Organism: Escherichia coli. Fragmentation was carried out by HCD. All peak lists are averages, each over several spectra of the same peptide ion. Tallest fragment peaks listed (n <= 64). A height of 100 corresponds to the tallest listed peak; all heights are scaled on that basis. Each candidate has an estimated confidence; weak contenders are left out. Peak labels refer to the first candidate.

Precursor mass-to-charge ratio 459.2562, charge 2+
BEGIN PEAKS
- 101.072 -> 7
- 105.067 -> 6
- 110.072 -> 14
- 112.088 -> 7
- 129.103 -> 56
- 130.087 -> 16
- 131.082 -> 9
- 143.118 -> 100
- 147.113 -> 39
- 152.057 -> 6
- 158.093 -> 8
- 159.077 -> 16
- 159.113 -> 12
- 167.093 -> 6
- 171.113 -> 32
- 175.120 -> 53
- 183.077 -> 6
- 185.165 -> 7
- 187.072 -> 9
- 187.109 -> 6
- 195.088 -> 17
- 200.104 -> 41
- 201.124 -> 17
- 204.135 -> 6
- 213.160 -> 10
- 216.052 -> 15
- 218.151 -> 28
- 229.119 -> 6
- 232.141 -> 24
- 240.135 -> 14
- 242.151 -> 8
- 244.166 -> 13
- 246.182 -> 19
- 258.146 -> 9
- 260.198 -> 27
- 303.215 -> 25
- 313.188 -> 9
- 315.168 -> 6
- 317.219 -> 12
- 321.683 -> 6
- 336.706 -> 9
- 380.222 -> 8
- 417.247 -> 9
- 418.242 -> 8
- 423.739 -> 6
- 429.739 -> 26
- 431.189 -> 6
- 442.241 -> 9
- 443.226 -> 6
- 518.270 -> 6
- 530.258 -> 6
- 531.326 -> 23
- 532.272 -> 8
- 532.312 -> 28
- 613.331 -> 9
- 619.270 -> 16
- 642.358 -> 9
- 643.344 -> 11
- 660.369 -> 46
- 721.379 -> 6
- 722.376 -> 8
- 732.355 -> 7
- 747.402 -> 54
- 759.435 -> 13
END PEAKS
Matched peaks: 147.113 is y1+ +K; 218.151 is y2+ +A; 317.219 is y3+ +V; 532.312 is y5+ +SQ; 660.369 is y6+ +Q; 747.402 is y7+ +S; 171.113 is b2+ +GL; 258.146 is b3+ +S; 129.103 is y1-H2O+; 130.087 is y1-NH3+; 201.124 is y2-NH3+; 642.358 is y6-H2O+; 643.344 is y6-NH3+; 321.683 is y6-H2O++; 240.135 is b3-H2O+; 143.118 is a2+; 315.168 is SQV internal; 431.189 is SQSQ internal; 443.226 is QSQV internal; 101.072 is imm Q
Best match: GLSQSQVAK (fairly high, 95%)
Molecular formula: C38H68N12O14; Theoretical neutral mass: 916.4978 Da; Share of listed intensity explained: 47%; Bonds covered: 6 of 8; Order taken from the database: G1-L2, S5-Q6